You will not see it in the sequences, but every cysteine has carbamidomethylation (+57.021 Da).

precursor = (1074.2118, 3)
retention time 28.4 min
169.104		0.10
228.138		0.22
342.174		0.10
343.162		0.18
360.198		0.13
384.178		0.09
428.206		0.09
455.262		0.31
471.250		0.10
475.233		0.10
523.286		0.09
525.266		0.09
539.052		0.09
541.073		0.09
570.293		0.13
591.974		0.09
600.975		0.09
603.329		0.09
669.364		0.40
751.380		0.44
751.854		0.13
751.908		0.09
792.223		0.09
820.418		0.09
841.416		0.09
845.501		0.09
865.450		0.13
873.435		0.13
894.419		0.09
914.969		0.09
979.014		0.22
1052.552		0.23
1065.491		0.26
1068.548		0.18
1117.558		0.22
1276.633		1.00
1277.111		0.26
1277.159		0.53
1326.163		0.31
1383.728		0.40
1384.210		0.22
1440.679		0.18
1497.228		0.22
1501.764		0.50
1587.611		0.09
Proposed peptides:
* VQNLDVGDYIFQVEVPTEEVTEIKN(deam)GQR, probability 98%
Modifications: deamidation on N25; Calculated mass: 3219.5936 Da; Error: +6.2 ppm; Share of listed intensity explained: 61%; Cleavages seen: 15 of 27; Measured neutral mass: 3219.614 Da; Residues the ladder does not order: V1-Q2, G7-D8, Y9-I10, E14-V15, P16-E19, V20-I23, G26-R28
Assigned peaks:
m/z 228.138: b2
m/z 342.174: b3
m/z 343.162: internal NLD
m/z 360.198: y3
m/z 455.262: b4
m/z 475.233: y4
m/z 523.286: y9++
m/z 570.293: b5
m/z 603.329: y5
m/z 669.364: b6
m/z 751.380: y13++
m/z 841.416: b8
m/z 865.450: y15++
m/z 914.969: y16++
m/z 979.014: y17++
m/z 1052.552: y18++
m/z 1068.548: precursor-NH3+++
m/z 1117.558: b10
m/z 1276.633: y22++
m/z 1326.163: y23++
m/z 1497.228: y26++
m/z 1501.764: y13

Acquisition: Sauton medium cultures; culture filtrate and cell lysate separated by SDS-PAGE; 40 and 60 kDa bands excised, reduced, alkylated, in-gel trypsin digestion; nanoLC on TripleTOF 5600+ in data-dependent mode. Experimental condition: organism: Mycobacterium bovis BCG; medium: Sauton medium; extract: SDS-PAGE gel band, in-gel trypsin digest. The protein sample was treated with trypsin for digestion. The instrument in this experiment was TripleTOF 5600.